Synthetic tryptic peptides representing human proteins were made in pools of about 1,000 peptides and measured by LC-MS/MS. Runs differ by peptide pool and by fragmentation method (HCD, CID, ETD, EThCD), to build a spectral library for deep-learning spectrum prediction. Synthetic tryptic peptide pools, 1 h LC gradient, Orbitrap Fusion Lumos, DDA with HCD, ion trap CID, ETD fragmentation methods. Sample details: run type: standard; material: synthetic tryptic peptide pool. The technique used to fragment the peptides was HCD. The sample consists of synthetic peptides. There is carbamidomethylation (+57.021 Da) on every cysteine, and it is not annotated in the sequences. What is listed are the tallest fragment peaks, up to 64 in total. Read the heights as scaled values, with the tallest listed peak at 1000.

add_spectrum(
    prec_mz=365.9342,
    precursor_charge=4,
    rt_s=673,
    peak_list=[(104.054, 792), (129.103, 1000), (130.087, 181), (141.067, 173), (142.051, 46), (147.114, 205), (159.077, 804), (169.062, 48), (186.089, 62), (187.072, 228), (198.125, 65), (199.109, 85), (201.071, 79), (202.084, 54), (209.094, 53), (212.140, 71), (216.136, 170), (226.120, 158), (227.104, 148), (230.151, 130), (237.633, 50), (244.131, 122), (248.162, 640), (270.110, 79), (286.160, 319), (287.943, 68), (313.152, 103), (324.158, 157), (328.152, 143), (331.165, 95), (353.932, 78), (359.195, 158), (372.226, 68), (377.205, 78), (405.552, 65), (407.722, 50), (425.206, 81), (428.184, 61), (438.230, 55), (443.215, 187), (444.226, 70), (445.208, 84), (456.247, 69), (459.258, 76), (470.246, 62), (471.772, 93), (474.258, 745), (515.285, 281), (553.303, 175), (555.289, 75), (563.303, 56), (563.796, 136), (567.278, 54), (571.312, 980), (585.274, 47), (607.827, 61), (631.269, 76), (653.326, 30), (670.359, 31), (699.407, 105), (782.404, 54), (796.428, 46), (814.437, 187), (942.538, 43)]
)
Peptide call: MDANSKDKPPETK [firm]
Modifications: none; Formula: C60H101N17O23S; Bond coverage: 10 of 12; Neutral mass: 1459.708 Da; Order not fixed by the main ion series: M1-D2, A3-N4
What each peak is: imm. M = 104.05 | y1-H2O = 129.10 | y1-NH3 = 130.09 | y1 = 147.11 | int(DA-CO) = 159.08 | int(AN) = 186.09 | int(DA) = 187.07 | int(SK-H2O) = 198.13 | int(PE-CO) = 199.11 | int(NS) = 202.08 | int(PE-H2O) = 209.09 | int(SK) = 216.14 | int(PE) = 227.10 | y2-H2O = 230.15 | y4^2 = 237.63 | int(KD) = 244.13 | y2 = 248.16 | y5^2 = 286.16 | int(SKD-H2O) = 313.15 | int(PPE) = 324.16 | int(PET) = 328.15 | int(SKD) = 331.17 | y3-H2O = 359.20 | int(KDK) = 372.23 | y3 = 377.21 | y11^3 = 405.55 | y7^2 = 407.72 | int(PPET) = 425.21 | int(DKPP) = 438.23 | int(NSKD) = 445.21 | y4-H2O = 456.25 | int(SKDK) = 459.26 | y8^2 = 471.77 | y4 = 474.26 | y9^2 = 515.29 | y5-H2O = 553.30 | y10-H2O^2 = 563.30 | y10-NH3^2 = 563.80 | y5 = 571.31 | y11^2 = 607.83 | y6 = 699.41 | y7-H2O = 796.43 | y7 = 814.44 | y8 = 942.54